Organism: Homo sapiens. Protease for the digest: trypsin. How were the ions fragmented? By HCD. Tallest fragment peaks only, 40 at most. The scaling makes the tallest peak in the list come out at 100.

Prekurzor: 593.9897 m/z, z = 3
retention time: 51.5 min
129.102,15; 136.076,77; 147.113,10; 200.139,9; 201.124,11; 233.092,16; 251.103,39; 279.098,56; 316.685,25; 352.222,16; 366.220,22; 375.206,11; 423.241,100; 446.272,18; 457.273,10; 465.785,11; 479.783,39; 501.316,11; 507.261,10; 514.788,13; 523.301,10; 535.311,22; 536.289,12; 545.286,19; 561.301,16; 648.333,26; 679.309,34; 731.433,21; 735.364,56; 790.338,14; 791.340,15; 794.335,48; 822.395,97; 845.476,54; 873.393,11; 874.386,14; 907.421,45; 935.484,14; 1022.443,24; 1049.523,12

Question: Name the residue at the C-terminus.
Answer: R, that is, arginine.

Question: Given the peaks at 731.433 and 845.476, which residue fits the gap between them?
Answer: Peak-to-peak difference 114.043; matches asparagine (N), residue mass 114.043.

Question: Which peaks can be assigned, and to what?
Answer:
| m/z | ion |
|---|---|
| 446.272 | y4+ |
| 561.301 | y5+ +D |
| 648.333 | y6+ +S |
| 735.364 | y7+ +S |
| 822.395 | y8+ +S |
| 935.484 | y9+ +I |
| 1049.523 | y10+ +N |
| 535.311 | b5+ |
| 316.685 | b6++ +P |
| 731.433 | b7+ +V |
| 366.220 | b7++ |
| 845.476 | b8+ +N |
| 423.241 | b8++ |
| 479.783 | b9++ +I |
| 523.301 | b10++ +S |
| 514.788 | b10-NH3++ |
| 201.124 | internal IS |

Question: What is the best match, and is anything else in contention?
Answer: LHRGAPVNISSSDLTGR
Match confidence: 90%
Probably mixed in: YDLDGDASMAK, charge 2, m/z 593.26; its peaks: y1+ 147.113, b2+ 279.098, y5+ 507.261, y7+ 679.309, y8+ 794.335, y9+ 907.421, y10+ 1022.443